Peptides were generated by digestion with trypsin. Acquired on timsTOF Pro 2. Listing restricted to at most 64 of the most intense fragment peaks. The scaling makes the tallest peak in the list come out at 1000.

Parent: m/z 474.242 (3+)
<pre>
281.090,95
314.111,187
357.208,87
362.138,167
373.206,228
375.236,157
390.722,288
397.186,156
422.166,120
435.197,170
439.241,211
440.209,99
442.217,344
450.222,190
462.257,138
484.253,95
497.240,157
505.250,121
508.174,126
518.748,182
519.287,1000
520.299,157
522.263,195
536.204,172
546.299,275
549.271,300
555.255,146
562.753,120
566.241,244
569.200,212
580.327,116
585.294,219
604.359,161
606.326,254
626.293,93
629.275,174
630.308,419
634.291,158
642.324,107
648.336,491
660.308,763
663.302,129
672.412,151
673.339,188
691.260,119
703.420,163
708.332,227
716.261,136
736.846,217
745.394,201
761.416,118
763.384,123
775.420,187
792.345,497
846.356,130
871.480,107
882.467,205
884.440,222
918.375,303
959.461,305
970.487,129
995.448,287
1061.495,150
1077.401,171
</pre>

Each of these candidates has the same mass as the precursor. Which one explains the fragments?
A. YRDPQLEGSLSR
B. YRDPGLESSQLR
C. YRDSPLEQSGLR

Answer: A
Matched b and y ions per candidate: 7 for A, 1 for B and 1 for C.

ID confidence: 99%
Fragment matches: 375.236 -> y3, 435.197 -> b3, 519.287 -> y5, 630.308 -> y6-H2O, 648.336 -> y6, 660.308 -> b5, 761.416 -> y7, 871.480 -> y8-H2O, 884.440 -> b7-H2O, 959.461 -> b8